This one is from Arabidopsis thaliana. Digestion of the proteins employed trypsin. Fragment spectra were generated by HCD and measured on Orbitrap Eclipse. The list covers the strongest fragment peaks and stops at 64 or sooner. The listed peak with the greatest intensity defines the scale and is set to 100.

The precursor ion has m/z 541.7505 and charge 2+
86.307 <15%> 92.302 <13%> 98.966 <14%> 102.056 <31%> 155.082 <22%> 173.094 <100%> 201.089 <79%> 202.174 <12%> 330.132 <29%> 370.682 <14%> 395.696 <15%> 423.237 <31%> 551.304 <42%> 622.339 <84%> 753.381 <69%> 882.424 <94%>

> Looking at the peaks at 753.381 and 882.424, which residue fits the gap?
The spacing comes out at 129.043. That corresponds to glutamate (E), residue mass 129.043.

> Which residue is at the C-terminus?
Residue: arginine (R).

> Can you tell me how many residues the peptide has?
Residues: 9.

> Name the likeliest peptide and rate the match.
{"AEEMAQTFR": "99%"}

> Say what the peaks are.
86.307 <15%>[unassigned] 92.302 <13%>[unassigned] 98.966 <14%>[unassigned] 102.056 <31%>[immonium E] 155.082 <22%>[unassigned] 173.094 <100%>[a2] 201.089 <79%>[b2] 202.174 <12%>[unassigned] 330.132 <29%>[b3] 370.682 <14%>[unassigned] 395.696 <15%>[unassigned] 423.237 <31%>[y3] 551.304 <42%>[y4] 622.339 <84%>[y5] 753.381 <69%>[y6] 882.424 <94%>[y7]

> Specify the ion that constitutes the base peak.
What appears at m/z 173.094 is a2, namely the first 2 residues (AE), charge 1+, minus CO.

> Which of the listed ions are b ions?
b2 and b3.

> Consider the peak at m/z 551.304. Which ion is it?
That's y4 at m/z 551.304, in other words the last 4 residues (QTFR), charge 1+.

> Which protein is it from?
Small ribosomal subunit protein bS1c (RPS1, Q93VC7), residues 352 to 360; number of other genes with the same peptide: 1.